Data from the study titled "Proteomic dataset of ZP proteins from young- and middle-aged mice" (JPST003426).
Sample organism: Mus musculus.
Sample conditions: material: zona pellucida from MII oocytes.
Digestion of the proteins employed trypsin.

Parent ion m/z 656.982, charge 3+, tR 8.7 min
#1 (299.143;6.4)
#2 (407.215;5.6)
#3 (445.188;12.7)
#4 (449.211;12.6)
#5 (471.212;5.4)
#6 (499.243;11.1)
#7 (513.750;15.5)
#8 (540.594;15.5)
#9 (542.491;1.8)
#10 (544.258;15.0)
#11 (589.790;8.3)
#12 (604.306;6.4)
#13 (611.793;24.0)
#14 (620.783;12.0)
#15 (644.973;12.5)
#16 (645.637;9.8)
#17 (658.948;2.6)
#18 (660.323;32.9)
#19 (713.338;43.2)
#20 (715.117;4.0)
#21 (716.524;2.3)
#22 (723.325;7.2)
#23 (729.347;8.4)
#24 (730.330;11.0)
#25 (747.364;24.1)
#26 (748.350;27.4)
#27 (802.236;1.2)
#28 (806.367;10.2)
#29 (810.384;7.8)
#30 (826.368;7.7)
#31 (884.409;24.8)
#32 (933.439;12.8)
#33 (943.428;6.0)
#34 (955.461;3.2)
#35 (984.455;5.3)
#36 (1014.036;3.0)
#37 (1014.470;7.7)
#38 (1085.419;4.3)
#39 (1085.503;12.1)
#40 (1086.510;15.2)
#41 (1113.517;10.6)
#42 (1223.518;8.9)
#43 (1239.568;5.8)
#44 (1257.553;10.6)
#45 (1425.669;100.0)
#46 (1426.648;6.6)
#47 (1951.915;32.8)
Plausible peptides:
  TTFH[+57.0215]PAGSSAAHSGHYQR | 0.65
  [+57.0215]-TTFHPAGSSAAHSGHYQR | 0.20
Source protein: Zona pellucida sperm-binding protein 2 (Zp2, P20239)
Residues: 568-585
Organism: Mus musculus
Neutral mass: 1967.924 Da
Fragment matches, assuming the first: y(14) 1425.669, y(14)(2+) 713.338, y(5) 660.323, y(7) 884.409, y(6) 747.364, b(12)(2+) 611.793, y(9)(2+) 513.750, b(11) isotope 1086.510, b(4) 544.258, internal-SGHY 445.188, y(3)-NH3 449.211, b(11) 1085.503, y(12)-NH3(2+) 620.783, y(6)-NH3 730.330, y(10) 1113.517, y(12) 1257.553, y(6)-H2O 729.347, y(15)(2+) 810.384, b(10) 1014.470, b(9) 943.428, y(12)-H2O 1239.568, y(8) 955.461